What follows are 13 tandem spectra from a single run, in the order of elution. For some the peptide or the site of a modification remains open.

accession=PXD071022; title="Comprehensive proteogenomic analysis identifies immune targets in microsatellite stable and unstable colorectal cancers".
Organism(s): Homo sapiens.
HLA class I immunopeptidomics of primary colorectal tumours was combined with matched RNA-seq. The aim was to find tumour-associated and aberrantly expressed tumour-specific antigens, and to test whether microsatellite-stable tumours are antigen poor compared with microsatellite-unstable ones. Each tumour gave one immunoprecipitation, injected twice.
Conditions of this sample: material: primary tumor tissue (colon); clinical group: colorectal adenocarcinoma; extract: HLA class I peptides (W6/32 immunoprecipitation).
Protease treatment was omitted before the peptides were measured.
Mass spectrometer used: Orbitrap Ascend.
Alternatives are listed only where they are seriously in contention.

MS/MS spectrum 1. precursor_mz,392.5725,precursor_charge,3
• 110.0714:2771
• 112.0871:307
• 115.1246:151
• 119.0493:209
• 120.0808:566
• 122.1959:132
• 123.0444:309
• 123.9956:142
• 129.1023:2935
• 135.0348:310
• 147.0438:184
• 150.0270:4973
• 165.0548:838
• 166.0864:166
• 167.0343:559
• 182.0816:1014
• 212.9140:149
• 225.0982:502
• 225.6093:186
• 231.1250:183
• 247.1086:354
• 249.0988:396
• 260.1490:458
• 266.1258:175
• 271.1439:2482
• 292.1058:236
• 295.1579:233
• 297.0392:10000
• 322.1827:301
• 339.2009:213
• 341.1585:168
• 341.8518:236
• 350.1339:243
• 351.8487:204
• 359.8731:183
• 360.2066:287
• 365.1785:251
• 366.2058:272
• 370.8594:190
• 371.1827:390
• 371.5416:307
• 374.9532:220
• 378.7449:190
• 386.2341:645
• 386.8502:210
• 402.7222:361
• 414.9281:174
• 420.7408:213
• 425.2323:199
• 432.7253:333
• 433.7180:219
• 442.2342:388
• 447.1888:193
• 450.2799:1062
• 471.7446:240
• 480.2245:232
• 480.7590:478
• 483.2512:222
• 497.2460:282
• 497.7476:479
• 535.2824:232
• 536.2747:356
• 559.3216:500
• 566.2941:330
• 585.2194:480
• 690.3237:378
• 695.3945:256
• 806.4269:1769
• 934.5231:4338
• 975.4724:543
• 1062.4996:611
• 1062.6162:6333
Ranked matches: no peptide assigned
Observed mass: 1174.696 Da

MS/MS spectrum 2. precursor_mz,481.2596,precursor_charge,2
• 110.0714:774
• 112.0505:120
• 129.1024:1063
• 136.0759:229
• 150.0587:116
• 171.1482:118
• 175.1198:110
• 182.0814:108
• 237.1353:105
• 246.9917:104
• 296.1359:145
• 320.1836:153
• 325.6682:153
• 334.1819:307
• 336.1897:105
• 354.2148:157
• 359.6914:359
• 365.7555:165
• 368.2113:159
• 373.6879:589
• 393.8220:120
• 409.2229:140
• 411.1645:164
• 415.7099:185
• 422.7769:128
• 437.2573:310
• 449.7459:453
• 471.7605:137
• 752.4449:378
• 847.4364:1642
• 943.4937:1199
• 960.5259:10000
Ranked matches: none found
Observed mass: 960.505 Da

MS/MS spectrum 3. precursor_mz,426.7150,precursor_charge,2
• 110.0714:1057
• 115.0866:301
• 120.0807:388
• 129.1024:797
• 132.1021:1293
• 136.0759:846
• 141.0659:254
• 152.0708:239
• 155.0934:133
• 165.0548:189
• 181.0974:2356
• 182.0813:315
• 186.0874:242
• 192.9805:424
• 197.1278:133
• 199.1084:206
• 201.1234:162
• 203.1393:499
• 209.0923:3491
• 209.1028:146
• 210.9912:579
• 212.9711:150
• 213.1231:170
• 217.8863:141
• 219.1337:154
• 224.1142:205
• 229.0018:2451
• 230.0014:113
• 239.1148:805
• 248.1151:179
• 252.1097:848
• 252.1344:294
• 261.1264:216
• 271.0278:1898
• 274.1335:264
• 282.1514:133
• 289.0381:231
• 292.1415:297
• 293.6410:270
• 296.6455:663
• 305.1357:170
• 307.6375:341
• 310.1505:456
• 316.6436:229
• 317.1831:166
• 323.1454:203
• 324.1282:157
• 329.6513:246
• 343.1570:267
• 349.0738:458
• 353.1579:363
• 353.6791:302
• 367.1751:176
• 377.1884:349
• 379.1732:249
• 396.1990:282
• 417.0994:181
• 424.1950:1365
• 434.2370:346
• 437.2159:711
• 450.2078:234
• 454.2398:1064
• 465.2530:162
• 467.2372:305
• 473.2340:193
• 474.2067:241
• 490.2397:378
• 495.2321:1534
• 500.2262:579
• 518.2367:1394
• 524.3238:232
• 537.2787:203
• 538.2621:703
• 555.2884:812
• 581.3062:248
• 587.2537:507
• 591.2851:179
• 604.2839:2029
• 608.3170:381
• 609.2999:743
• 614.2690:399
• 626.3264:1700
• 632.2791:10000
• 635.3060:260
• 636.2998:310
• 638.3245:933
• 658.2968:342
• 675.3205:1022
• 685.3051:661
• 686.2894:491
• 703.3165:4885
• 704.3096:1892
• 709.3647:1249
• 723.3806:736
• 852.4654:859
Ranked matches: {"EPATHNAL": "confident, 99%"}
Elemental formula: C36H57N11O13
Cleavages seen: 7 of 7
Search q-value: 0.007
Observed mass: 851.415 Da
Marked peaks: 110.0714 = immonium H, 132.1021 = y(1), 186.0874 = NA internal, 199.1084 = a(2), 203.1393 = y(2), 209.0923 = b(2)-H2O, 224.1142 = HN-CO internal, 239.1148 = TH internal, 252.1097 = HN internal, 292.1415 = ATH-H2O internal, 310.1505 = ATH internal, 316.6436 = b(6)-H2O²⁺, 317.1831 = y(3), 323.1454 = HNA internal, 353.1579 = THN internal, 353.6791 = y(7)-NH3²⁺, 424.1950 = ATHN internal, 437.2159 = y(4)-NH3, 454.2398 = y(4), 518.2367 = b(5)-H2O, 537.2787 = y(5)-H2O, 538.2621 = y(5)-NH3, 555.2884 = y(5), 608.3170 = y(6)-H2O, 609.2999 = y(6)-NH3, 626.3264 = y(6), 632.2791 = b(6)-H2O, 703.3165 = b(7)-H2O, 723.3806 = y(7)

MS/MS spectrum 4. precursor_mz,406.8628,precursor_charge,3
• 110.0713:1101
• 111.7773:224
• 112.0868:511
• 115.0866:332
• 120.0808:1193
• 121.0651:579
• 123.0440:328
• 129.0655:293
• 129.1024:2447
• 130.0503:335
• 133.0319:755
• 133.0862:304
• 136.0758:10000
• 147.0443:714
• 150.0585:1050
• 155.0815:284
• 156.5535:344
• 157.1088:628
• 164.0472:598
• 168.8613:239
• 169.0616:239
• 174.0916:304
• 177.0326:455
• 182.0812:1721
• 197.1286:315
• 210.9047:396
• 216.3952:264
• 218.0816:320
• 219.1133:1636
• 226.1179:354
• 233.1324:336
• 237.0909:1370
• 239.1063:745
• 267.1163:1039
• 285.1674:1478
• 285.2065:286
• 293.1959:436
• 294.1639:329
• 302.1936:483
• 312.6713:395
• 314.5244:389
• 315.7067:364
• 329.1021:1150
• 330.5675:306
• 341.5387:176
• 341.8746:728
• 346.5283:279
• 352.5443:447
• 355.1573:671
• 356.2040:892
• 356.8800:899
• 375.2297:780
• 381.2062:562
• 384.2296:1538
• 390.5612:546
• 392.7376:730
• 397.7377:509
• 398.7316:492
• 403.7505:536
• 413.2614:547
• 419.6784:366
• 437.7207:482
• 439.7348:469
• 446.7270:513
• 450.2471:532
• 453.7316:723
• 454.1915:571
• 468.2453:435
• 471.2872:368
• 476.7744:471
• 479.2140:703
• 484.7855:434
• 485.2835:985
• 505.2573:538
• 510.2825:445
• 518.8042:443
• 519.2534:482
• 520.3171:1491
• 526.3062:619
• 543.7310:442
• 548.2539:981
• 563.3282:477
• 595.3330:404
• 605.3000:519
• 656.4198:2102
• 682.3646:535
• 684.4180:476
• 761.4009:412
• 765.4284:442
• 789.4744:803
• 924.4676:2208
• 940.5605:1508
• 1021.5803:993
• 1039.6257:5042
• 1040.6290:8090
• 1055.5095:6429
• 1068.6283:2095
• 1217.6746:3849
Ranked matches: {"YMYRHKGTY": "probable, 95%"}
Elemental formula: C56H79N15O14S
Cleavages seen: 6 of 8
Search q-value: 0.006
Source protein: Glycophorin-C (GYPC, P04921)
Observed mass: 1217.567 Da
Marked peaks: 110.0713 = immonium H, 112.0868 = immonium R-NH3, 136.0758 = immonium Y, 182.0812 = y(1), 267.1163 = a(2), 381.2062 = y(6)²⁺, 453.7316 = y(7)-H2O²⁺, 468.2453 = y(4), 519.2534 = b(8)²⁺, 605.3000 = y(5), 761.4009 = y(6), 924.4676 = y(7), 1055.5095 = y(8)

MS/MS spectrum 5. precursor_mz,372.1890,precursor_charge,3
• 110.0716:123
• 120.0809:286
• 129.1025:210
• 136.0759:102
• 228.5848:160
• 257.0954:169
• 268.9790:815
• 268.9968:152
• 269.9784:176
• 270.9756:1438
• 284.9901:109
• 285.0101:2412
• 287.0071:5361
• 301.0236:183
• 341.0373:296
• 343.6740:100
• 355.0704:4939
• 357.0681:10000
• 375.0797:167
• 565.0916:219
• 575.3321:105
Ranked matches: none found
Observed mass: 1113.545 Da

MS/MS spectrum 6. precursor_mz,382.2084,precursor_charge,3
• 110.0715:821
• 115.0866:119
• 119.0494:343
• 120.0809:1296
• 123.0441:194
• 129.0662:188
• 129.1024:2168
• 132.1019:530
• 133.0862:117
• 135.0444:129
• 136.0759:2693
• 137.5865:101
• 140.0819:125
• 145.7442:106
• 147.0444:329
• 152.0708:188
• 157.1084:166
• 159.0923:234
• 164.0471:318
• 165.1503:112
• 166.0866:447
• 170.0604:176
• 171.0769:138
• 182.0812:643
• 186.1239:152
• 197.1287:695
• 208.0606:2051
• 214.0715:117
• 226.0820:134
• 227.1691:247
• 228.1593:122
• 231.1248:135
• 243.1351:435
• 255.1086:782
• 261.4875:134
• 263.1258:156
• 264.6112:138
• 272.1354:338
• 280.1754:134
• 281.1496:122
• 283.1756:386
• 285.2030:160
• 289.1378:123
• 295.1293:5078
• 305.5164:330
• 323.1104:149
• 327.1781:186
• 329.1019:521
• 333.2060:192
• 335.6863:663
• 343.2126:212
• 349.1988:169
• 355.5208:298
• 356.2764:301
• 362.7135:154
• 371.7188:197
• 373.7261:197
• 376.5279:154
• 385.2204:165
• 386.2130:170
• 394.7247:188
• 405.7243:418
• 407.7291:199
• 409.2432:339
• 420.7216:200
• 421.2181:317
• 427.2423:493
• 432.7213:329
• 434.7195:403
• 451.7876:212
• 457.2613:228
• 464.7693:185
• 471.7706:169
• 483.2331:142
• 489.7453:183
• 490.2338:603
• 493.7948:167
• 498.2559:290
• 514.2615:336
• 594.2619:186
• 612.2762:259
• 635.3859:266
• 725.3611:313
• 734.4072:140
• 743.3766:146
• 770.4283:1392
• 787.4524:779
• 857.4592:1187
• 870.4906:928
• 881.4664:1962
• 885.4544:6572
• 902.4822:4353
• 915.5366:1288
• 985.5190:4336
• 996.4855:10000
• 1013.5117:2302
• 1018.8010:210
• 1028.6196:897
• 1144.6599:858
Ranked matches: {"DRLERTNQL": "probable, 95%"}
Elemental formula: C46H81N17O17
Cleavages seen: 7 of 8
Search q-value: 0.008
Source protein: PDZ domain-containing protein 2 (PDZD2, O15018)
Observed mass: 1143.603 Da
Marked peaks: 132.1019 = y(1), 243.1351 = y(2)-NH3, 255.1086 = b(2)-NH3, 272.1354 = b(2), 335.6863 = b(5)²⁺, 376.5279 = prec-NH3³⁺, 385.2204 = b(3), 386.2130 = b(6)²⁺, 434.7195 = b(7)-NH3²⁺, 498.2559 = b(8)-H2O²⁺, 514.2615 = b(4), 857.4592 = a(7), 885.4544 = b(7), 985.5190 = a(8), 996.4855 = b(8)-NH3, 1013.5117 = b(8)

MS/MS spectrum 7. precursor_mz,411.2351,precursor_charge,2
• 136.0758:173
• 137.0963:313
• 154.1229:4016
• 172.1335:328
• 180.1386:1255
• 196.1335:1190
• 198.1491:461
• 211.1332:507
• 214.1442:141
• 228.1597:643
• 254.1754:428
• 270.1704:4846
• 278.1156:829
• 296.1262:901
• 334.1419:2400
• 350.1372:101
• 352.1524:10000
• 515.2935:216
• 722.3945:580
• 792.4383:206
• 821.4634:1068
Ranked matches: unassigned
Observed mass: 820.456 Da

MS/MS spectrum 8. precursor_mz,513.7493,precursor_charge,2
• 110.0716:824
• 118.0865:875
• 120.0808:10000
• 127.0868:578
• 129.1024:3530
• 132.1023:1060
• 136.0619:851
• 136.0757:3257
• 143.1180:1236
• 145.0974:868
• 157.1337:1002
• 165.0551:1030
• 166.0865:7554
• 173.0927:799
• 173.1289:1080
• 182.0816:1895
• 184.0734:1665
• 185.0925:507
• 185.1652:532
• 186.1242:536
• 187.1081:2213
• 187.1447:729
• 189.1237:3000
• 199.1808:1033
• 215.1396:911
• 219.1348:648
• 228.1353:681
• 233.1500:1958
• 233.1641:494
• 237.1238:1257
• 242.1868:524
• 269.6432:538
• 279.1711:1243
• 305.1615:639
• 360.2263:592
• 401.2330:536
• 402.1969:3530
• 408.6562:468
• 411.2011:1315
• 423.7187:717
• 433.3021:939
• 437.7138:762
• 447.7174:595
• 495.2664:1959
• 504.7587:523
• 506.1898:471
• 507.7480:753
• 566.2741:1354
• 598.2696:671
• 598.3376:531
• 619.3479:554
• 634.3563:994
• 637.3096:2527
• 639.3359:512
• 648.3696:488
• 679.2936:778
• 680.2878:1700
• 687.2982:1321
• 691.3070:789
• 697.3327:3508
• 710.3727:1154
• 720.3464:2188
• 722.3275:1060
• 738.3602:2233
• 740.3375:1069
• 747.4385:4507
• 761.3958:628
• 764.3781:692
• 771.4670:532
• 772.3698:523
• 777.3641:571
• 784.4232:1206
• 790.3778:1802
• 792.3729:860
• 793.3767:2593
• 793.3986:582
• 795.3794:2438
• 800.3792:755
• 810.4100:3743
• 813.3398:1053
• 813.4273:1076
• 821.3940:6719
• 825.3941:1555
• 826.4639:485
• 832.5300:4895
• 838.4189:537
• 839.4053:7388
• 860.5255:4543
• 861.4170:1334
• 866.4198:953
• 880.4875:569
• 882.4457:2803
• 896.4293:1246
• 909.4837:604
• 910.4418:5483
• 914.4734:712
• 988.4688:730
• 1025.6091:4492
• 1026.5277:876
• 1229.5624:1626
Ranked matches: none found
Observed mass: 1025.484 Da
Part of the spectrum fits: DRFFATTAV, 2+, precursor 514.27. Ions: 118.0865 = y(1), 189.1237 = y(2), 566.2741 = b(4), 637.3096 = b(5), 738.3602 = b(6), 839.4053 = b(7), 910.4418 = b(8)

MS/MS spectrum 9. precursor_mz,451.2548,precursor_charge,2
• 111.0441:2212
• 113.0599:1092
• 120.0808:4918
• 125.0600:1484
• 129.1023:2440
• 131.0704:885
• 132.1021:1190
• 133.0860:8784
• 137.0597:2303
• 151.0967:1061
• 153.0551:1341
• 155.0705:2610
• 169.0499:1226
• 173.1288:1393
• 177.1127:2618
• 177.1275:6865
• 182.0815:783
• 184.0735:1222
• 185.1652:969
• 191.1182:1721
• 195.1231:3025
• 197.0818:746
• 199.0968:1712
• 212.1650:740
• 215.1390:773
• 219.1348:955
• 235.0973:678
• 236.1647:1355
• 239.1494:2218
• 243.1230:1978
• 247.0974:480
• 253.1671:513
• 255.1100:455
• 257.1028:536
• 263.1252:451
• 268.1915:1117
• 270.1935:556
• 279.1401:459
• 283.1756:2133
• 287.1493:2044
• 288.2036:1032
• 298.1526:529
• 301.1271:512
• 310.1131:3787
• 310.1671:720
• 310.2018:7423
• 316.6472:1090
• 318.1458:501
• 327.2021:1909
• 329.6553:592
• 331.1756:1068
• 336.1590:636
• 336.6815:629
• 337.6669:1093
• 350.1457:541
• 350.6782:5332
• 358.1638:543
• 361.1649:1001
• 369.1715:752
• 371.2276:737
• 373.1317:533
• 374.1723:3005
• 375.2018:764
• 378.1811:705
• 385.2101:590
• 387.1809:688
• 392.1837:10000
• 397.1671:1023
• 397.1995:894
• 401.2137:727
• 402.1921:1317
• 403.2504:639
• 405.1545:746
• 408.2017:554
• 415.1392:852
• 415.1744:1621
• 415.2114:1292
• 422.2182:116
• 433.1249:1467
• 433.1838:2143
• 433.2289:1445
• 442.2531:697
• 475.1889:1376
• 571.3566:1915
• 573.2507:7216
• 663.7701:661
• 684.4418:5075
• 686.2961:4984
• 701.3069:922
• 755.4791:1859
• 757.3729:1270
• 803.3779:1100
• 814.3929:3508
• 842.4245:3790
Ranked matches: no confident match
Observed mass: 900.495 Da

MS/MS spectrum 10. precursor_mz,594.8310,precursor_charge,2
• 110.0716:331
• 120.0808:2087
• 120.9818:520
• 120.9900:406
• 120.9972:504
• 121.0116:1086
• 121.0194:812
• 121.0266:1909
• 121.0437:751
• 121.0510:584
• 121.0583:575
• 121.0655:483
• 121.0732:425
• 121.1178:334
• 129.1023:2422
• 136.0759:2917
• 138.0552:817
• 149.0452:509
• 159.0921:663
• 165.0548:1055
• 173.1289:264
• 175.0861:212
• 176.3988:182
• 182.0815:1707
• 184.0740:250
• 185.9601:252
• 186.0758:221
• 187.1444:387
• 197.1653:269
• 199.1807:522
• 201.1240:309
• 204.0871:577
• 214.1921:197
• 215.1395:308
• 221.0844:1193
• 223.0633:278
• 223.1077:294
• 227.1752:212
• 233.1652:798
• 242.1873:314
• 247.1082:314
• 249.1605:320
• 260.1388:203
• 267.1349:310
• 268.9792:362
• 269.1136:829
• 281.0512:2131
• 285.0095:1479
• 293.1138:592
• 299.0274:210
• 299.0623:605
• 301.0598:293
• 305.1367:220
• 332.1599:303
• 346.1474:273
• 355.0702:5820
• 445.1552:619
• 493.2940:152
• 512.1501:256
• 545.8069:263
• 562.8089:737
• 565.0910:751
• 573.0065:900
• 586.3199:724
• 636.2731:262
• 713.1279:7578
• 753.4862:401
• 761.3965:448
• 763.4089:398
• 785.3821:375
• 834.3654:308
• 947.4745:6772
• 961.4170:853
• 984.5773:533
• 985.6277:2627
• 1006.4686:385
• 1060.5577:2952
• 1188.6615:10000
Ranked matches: no confident match
Observed mass: 1187.647 Da

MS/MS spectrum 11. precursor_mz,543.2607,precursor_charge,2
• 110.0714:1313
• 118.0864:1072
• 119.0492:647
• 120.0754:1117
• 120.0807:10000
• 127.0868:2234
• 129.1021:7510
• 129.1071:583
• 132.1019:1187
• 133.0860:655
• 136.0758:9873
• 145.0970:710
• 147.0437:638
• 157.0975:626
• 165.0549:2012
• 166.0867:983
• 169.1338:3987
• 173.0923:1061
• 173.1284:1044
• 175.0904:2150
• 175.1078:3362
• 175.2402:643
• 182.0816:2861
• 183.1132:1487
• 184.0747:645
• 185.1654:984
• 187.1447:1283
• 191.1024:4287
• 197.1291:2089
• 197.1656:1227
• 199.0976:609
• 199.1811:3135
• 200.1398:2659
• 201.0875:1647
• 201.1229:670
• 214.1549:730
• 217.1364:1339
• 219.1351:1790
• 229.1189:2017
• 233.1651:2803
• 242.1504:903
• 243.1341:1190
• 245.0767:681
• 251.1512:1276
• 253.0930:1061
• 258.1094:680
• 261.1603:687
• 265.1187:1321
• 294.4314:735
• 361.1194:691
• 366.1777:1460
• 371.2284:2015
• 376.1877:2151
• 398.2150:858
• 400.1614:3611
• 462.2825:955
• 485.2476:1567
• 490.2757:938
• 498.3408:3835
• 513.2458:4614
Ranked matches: no peptide assigned
Observed mass: 1084.507 Da

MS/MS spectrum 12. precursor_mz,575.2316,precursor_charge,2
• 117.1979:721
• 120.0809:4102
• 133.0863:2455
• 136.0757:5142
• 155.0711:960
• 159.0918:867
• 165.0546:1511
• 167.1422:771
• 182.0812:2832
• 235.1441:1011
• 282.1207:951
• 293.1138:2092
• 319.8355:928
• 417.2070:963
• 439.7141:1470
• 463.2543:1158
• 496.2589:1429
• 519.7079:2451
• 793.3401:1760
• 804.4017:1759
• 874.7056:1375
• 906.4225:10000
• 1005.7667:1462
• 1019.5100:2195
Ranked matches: unknown
Observed mass: 1148.449 Da

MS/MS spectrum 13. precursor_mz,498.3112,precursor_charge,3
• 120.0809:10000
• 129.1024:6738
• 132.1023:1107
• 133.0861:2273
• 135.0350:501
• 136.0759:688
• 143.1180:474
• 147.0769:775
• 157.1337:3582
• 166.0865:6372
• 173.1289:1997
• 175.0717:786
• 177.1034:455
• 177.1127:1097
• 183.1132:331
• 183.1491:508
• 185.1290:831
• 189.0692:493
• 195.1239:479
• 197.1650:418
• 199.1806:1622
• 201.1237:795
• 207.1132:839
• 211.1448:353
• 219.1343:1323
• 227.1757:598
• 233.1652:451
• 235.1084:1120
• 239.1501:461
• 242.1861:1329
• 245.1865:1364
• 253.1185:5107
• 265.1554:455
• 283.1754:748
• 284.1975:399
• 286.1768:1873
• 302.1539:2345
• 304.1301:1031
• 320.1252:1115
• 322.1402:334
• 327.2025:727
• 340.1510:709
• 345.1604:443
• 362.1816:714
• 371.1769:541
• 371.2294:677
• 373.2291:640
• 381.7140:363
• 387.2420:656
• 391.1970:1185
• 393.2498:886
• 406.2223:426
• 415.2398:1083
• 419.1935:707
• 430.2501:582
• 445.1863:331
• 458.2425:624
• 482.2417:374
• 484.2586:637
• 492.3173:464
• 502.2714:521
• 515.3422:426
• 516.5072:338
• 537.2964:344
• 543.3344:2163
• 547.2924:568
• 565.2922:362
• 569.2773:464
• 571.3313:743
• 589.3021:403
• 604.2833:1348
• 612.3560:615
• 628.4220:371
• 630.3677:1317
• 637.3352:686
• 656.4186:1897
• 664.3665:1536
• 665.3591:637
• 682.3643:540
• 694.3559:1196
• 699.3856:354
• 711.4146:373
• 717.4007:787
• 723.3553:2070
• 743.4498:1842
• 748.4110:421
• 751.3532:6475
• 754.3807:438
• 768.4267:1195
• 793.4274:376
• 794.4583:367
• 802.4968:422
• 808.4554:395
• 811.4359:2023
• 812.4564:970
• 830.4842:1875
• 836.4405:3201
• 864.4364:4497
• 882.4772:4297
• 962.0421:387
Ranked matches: no confident match
Observed mass: 1491.912 Da
Part of the spectrum fits: IKMGLLSSF, 2+, precursor 498.28. Ions: 166.0865 = y(1), 242.1861 = b(2), 253.1185 = y(2), 340.1510 = y(3), 373.2291 = b(3), 430.2501 = b(4), 543.3344 = b(5), 656.4186 = b(6), 743.4498 = b(7), 754.3807 = y(7), 830.4842 = b(8), 882.4772 = y(8)